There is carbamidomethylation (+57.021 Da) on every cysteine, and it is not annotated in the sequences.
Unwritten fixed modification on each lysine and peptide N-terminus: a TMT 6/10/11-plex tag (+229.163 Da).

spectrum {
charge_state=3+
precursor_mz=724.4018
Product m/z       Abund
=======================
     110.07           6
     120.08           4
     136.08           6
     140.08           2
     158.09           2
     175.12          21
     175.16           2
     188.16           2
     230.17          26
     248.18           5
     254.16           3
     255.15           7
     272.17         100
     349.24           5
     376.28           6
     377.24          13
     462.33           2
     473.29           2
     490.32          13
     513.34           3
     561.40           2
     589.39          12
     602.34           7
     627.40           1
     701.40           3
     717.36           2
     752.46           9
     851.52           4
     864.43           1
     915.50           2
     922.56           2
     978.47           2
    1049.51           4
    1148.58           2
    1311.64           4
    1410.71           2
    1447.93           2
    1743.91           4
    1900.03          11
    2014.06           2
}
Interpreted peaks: [(175.12, "y1 +R"), (272.17, "y2 +P"), (377.24, "b1 +F"), (490.32, "b2 +L"), (589.39, "b3 +V"), (752.46, "b4 +Y"), (851.52, "b5 +V"), (922.56, "b6 +A"), (1900.03, "b12"), (158.09, "y1-NH3"), (254.16, "y2-H2O"), (255.15, "y2-NH3"), (1410.71, "b10-NH3"), (349.24, "a1"), (462.33, "a2"), (561.40, "a3"), (473.29, "int(KD)"), (602.34, "int(DEK)"), (717.36, "int(DEKD)"), (120.08, "immonium F"), (136.08, "immonium Y"), (230.17, "cleaved tag")]
First choice: FLVYVANFDEKDPR [99%]
PTMs: only the fixed ones; Molecular formula: C96[13C]8H157N21[15N]2O27; Precursor error: +0.3 ppm; Matched intensity: 83%

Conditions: The sample under study is from Homo sapiens. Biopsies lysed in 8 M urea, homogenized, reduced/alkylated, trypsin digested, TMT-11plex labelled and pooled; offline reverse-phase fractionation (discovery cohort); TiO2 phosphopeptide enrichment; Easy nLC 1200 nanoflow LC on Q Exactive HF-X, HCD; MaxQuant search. Recorded for this sample: material: esophageal biopsy; multiplexed: Barrett's esophagus, paired adjacent normal and non-Barrett's control biopsies. Enzyme used for proteolysis: trypsin. The instrument in this experiment was Q Exactive HF-X. Processing: isotope clusters collapsed and converted to charge 1; other peaks left as measured.